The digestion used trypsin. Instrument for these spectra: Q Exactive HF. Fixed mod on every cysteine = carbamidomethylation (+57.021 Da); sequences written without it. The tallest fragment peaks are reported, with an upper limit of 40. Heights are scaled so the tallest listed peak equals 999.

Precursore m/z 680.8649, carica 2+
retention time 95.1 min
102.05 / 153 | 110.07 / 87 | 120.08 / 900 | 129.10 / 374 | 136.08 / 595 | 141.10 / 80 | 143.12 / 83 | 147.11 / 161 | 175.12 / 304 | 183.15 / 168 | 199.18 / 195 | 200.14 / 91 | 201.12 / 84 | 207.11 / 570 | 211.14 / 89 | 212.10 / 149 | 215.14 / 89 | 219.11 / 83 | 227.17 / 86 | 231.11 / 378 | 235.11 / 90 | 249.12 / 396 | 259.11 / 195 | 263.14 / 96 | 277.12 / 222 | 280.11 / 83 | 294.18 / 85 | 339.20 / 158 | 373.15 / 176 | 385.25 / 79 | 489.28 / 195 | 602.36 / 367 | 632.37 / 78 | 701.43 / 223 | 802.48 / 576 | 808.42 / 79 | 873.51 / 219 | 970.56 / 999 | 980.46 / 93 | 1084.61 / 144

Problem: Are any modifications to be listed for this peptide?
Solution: Negative.

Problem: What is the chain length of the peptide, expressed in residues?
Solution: 12 residues long.

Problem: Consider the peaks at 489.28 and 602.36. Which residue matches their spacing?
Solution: Difference 113.08, in line with leucine or isoleucine (L/I) (residue mass 113.08).

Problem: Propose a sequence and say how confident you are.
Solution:
#1 EFNPATVINLSR: very high, 99%

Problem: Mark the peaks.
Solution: [(102.05, "a1"), (120.08, "imm. F"), (175.12, "y1"), (201.12, "int TV"), (212.10, "int NP"), (249.12, "a2"), (259.11, "b2-H2O"), (277.12, "b2"), (373.15, "b3-H2O"), (489.28, "y4"), (602.36, "y5"), (701.43, "y6"), (802.48, "y7"), (873.51, "y8"), (970.56, "y9"), (1084.61, "y10")]

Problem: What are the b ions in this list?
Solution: b2.

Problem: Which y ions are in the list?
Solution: y1, y4, y5, y6, y7, y8, y9 and y10.